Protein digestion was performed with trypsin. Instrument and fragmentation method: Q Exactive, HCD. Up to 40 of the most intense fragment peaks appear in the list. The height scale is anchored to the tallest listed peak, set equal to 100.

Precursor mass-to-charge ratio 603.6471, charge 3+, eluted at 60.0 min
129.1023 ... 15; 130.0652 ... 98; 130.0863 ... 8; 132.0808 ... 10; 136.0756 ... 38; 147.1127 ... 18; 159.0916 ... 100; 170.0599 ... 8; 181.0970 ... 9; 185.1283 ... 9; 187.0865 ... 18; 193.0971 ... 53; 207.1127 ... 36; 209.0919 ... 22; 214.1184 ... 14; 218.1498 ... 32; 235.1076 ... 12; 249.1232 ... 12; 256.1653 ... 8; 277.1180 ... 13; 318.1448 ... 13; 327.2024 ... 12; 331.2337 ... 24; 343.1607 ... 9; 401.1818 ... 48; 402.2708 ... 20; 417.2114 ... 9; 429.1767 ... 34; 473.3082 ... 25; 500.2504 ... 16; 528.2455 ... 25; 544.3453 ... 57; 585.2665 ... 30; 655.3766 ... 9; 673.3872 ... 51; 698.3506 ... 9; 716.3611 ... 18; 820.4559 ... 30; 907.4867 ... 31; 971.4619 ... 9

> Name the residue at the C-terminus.
K = lysine.

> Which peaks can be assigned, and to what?
147.11: y1
218.15: y2
331.23: y3
402.27: y4
473.31: y5
544.35: y6
673.39: y7
820.46: y8
907.49: y9
716.36: b7
129.10: y1-H2O
130.09: y1-NH3
655.38: y7-H2O
209.09: b2-H2O
429.18: b4-H2O
528.25: b5-H2O
585.27: b6-H2O
698.35: b7-H2O
971.46: b9-H2O
185.13: int AL
207.11: int SF-CO
214.12: int AAA
235.11: int SF
249.12: int FE-CO
256.17: int AAL
277.12: int FE
318.14: int PGY
327.20: int AAAL
343.16: int EAAA
417.21: int PGYV
136.08: immonium Y
159.09: immonium W

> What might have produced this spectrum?
EPGYVGLWSFEAAALAK
Estimated probability: 99%

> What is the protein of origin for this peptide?
DUF1911 domain-containing protein (Cthe_1196, A3DEP9, Acetivibrio thermocellus), residues 207 to 223; the same sequence is also encoded elsewhere (other genes: 2).

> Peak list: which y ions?
y1, y2, y3, y4, y5, y6, y7, y8 and y9.